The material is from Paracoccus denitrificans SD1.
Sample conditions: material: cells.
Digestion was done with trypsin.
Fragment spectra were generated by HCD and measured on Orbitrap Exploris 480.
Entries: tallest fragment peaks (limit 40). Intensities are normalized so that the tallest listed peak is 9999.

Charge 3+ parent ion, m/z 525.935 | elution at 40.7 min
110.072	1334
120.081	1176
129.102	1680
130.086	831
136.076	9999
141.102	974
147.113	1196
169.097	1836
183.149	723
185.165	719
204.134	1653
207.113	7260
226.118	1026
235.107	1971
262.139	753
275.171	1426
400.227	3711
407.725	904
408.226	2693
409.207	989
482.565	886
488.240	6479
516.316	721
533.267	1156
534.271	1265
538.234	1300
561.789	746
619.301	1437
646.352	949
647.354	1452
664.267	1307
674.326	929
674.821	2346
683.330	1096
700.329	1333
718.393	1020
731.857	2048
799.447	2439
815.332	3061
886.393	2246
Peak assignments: 147.113: y1+ | 204.134: y2+ | 275.171: y3+ | 516.316: y5+ | 799.447: y7+ | 400.227: y7++ | 561.789: y10++ | 619.301: y11++ | 683.330: y12++ | 731.857: y13++ | 488.240: y13+++ | 129.102: y1-H2O+ | 130.086: y1-NH3+ | 674.326: y12-H2O++ | 674.821: y12-NH3++ | 183.149: a2+ | 664.267: internal PQDGEH | 110.072: immonium H
Best hit: LPQDGEHPWQIAGK
Posterior probability: 99%
Alternatives: none close
Calculated mass: 1574.7841 Da | Explained intensity: 42% | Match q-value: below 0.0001 | Taxon: Paracoccus denitrificans | Residues whose order the peaks leave open: G5-H7, P8-W9, Q10-I11